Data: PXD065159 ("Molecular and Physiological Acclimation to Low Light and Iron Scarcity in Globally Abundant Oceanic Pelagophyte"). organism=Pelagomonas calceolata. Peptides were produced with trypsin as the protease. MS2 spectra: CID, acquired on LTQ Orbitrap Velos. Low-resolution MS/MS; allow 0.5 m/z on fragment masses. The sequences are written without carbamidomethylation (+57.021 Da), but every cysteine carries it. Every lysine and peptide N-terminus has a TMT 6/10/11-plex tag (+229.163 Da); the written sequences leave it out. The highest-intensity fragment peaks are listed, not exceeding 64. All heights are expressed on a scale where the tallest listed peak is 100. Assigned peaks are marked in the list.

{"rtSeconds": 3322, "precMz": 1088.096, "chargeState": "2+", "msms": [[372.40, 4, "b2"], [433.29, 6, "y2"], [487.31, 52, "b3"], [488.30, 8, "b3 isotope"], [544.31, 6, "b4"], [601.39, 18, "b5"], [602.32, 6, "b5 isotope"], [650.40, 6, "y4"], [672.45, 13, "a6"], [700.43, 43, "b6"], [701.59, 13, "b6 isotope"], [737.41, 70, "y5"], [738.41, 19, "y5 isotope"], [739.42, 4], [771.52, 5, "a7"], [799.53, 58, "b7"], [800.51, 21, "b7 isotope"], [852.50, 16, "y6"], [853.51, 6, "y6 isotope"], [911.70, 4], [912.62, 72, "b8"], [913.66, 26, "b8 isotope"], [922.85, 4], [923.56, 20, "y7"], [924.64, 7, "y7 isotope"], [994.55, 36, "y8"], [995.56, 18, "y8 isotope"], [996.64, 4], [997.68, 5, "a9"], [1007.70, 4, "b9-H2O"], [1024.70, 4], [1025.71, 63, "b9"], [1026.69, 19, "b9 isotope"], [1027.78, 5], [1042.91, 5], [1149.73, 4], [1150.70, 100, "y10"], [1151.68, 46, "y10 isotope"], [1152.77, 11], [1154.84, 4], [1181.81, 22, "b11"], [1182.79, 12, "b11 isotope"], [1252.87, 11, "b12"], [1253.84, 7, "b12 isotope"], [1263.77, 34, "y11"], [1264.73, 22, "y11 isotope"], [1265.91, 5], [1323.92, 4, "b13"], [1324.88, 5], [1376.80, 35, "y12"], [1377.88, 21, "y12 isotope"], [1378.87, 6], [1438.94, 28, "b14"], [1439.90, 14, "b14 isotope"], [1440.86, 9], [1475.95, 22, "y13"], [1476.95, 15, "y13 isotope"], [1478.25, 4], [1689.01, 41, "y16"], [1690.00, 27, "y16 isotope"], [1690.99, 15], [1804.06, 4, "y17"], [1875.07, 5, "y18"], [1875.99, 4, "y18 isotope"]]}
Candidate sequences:
* AADGGVVLIGVAADSGCGK, 99%
Modifications: only the fixed ones | Backbone bonds with an ion: 15 of 18 | Measured neutral mass: 2174.177 Da | Specificity: one end was not made by the enzyme | Residues whose order the peaks leave open: G10-V11, G16-C17, G18-K19